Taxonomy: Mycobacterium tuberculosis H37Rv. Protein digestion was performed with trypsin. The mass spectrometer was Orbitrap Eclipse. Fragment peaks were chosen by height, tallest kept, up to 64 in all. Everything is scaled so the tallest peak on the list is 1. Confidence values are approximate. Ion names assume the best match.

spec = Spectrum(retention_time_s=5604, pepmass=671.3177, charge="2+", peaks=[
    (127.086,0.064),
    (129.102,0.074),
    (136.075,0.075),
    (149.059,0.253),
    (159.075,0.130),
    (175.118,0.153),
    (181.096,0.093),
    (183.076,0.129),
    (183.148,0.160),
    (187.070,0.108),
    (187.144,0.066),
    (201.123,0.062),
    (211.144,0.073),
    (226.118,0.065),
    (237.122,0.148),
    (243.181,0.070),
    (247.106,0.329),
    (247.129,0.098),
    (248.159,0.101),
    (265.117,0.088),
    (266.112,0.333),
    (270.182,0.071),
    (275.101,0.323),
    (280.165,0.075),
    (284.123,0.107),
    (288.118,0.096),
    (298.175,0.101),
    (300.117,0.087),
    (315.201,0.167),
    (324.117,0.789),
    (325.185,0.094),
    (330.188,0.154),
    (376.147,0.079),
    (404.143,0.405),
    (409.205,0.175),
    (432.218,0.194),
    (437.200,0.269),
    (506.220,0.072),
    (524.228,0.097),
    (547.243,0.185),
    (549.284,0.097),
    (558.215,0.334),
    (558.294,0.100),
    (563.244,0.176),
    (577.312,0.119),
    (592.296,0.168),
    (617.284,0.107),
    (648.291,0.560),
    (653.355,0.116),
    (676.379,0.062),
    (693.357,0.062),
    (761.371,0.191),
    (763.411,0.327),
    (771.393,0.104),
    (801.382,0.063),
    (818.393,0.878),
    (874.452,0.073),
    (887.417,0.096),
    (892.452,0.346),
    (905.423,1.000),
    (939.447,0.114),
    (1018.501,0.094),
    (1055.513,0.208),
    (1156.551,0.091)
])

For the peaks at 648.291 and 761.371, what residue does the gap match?
Taking the difference yields 113.080, in agreement with leucine or isoleucine (L/I), residue mass 113.084.

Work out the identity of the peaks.
905.42 y8
818.39 y7
324.12 b3
648.29 y5
437.20 b4
432.22 y3
761.37 y6
547.24 y4
563.24 b6-H2O
409.21 a4
183.15 int PL-CO
175.12 y1
298.18 int PLS
549.28 y10-H2O++
524.23 b5
887.42 y8-H2O
1018.50 y9
280.17 int PLS-H2O
211.14 int PL
506.22 b5-H2O
201.12 int LS

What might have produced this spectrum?
[Gln->pyro-Glu]-QDPLSGLTDQER 99%
Further peaks fit a co-eluting peptide: GETYESVTVETK, charge 2, m/z 671.82; its peaks: b2 187.07, y2 248.16, b3 288.12, y5 577.31, y6 676.38, y7 763.41, y8 892.45, y9 1055.51